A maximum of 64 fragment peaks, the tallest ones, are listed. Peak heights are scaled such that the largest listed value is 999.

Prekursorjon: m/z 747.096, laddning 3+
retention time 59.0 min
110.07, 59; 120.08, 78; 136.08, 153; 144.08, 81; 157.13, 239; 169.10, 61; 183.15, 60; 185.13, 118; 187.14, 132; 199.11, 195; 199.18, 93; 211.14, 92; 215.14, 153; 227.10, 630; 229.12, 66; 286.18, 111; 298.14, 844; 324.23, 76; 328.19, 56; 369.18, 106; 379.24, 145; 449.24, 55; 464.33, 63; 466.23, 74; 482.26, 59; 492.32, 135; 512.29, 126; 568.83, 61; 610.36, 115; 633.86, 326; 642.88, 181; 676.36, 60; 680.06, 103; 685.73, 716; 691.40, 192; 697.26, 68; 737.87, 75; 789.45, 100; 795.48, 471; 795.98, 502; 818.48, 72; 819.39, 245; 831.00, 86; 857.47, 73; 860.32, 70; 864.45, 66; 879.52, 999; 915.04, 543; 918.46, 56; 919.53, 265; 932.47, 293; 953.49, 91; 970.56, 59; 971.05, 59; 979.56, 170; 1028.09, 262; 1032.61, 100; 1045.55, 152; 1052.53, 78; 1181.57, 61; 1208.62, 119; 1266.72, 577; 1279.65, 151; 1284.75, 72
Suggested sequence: ALPEAPAPLLPHITATSLLGTR, very likely
Mods: none | Backbone bonds with an ion: 10 of 21 | Protein match: Bcl-2-like protein 13 (BCL2L13, Q9BXK5) | Species: Homo sapiens | Stretches of unproven order: A1-L2, P8-L10, P11-H12, A15-R22
Matched peaks: 110.07 (H immonium), 157.13 (a2), 185.13 (b2), 286.18 (internal-ITA), 298.14 (internal-PEA), 324.23 (internal-PLL), 369.18 (internal-EAPA), 379.24 (internal-PAPL), 466.23 (internal-PEAPA), 482.26 (b5), 492.32 (internal-PAPLL), 633.86 (y12 2+), 685.73 (y20 3+), 795.48 (y15 2+), 795.98 (y15 2+ iso1), 818.48 (y8), 831.00 (y16 2+), 879.52 (y17 2+), 915.04 (y18 2+), 919.53 (y9), 970.56 (y19-H2O 2+), 971.05 (y19-NH3 2+), 979.56 (y19 2+), 1028.09 (y20 2+), 1032.61 (y10), 1266.72 (y12)

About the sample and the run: Sample origin: Homo sapiens. Sample conditions: clinical group: histologically normal; time: adult; material: retina; extract: SDS-PAGE gel protein fractionation; method: gel fractionation, LTQ Orbitrap Velos; fraction: 21. Fragmentation was done with HCD.